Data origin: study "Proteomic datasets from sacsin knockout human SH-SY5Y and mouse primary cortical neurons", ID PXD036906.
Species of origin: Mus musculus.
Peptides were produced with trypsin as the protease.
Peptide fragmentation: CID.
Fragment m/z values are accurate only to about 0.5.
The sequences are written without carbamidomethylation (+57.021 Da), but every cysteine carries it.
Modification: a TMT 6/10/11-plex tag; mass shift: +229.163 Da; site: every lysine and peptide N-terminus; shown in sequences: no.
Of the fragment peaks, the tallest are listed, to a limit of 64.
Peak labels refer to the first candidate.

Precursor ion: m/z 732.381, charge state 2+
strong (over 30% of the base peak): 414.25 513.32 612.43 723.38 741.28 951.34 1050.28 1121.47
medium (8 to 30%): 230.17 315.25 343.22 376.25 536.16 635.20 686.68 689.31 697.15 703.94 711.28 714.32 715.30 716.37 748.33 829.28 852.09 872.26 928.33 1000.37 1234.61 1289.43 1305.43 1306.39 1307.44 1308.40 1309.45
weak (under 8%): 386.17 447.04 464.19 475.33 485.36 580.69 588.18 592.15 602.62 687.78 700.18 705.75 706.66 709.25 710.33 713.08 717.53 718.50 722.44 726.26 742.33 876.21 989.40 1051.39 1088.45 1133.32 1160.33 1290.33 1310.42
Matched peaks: a1+ (315.25), b1+ (343.22), a2+ (386.17), b2+ (414.25), y3-NH3+ (447.04), y3+ (464.19), a3+ (485.36), b3+ (513.32), y4+ (592.15), b4+ (612.43), b5+ (741.28), b5+ isotope (742.33), y6+ (852.09), b6+ (872.26), y7+ (951.34), b7+ (1000.37), y8+ (1050.28), y8+ isotope (1051.39), y9+ (1121.47), b9+ (1289.43), b9+ isotope (1290.33)
Match: LAVVEMQCER (prob. 0.99)
Elemental formula: C58[13C]4H107N16[15N]O19S2
Organism: Mus musculus
Order taken from the database: C8-E9